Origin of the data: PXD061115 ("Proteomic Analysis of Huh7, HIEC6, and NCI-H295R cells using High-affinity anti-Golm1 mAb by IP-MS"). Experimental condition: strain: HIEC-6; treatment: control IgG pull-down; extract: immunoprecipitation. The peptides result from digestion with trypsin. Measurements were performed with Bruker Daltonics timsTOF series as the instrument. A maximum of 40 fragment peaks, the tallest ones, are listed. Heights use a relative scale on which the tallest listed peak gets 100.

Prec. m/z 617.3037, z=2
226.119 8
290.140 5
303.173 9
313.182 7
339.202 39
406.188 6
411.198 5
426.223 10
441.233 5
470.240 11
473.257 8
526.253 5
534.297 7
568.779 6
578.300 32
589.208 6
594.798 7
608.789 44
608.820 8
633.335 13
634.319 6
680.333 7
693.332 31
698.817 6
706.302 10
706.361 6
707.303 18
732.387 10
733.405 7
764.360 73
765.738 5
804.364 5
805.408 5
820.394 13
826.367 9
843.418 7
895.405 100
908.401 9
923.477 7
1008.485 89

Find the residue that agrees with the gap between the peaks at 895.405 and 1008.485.
The separation is 113.080, consistent with leucine or isoleucine (L/I) at residue mass 113.084.

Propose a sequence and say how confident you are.
- [Delta:H(2)C(2)]-AQLMADFQAGR (85%)
- something else (15%)

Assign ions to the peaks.
226.119 (b2), 303.173 (y3), 339.202 (b3), 470.240 (b4), 568.779 (y10++), 578.300 (y5), 608.789 (p-NH3++), 693.332 (y6), 764.360 (y7), 895.405 (y8), 1008.485 (y9)

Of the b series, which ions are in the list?
b2, b3 and b4.